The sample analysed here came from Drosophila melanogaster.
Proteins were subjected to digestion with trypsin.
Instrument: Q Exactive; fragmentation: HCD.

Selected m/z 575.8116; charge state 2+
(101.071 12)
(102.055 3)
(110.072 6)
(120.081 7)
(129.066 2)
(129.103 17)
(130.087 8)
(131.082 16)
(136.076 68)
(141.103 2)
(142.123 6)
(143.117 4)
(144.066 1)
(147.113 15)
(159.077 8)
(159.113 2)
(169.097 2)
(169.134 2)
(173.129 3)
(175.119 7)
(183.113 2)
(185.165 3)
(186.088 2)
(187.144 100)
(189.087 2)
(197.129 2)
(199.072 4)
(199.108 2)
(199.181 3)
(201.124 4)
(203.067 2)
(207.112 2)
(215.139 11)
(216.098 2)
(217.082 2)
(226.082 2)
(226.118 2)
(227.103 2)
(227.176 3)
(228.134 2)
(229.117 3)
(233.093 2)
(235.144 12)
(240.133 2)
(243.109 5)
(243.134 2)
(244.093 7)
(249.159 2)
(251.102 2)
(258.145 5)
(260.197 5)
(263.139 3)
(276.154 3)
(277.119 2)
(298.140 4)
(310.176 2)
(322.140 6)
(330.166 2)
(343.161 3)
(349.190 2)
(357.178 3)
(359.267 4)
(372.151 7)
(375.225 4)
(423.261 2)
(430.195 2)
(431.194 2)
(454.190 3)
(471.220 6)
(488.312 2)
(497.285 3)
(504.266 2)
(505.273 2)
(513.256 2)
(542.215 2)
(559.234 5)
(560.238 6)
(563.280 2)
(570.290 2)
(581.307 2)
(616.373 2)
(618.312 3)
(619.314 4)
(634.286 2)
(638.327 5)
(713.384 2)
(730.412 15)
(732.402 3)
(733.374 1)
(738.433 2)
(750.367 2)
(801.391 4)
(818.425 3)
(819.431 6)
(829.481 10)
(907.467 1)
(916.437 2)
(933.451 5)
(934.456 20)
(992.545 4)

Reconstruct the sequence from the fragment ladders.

Given a precursor m/z of 575.8116 and a charge of 2+, the neutral mass equals 1149.609 Da.

y ladder (C-terminus first), start = water + proton (19.018):
y1 147.113: +128.095 = K
y2 260.197: +113.084 = L/I
y3 359.267: +99.070 = V
y4 488.312: +129.045 = E
y5 616.373: +128.061 = Q
y6 730.412: +114.039 = N
y7 829.481: +99.069 = V
y8 992.545: +163.064 = Y
From the last y ion to the intact peptide (MH+): 158.07 = a gap (could be A + S, or G + T, in either order)

Starting from a proton (1.007), the b series reads from the N-terminus:
b2 159.077: +158.070 = a gap (could be A + S, or G + T, in either order)
b3 322.140: +163.063 = Y

What the steps support is [158.070]YVNQEVLK; they leave the rest open. I and L are not distinguished.

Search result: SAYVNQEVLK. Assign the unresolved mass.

158.070: SA, 158.069 by calculation
Its calculated mass is 1149.603 Da, and the precursor gives 1149.609.

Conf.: 0.99
Fragment annotation:
Q immonium: 101.071
E immonium: 102.055
y1-H2O: 129.103
y1-NH3: 130.087
a2: 131.082
Y immonium: 136.076
y1: 147.113
b2: 159.077
y2: 260.197
b3: 322.140
internal QEV: 357.178
y3: 359.267
internal NQE: 372.151
internal VNQE: 471.220
y4: 488.312
y5: 616.373
y6-NH3: 713.384
y6: 730.412
y7: 829.481
y8: 992.545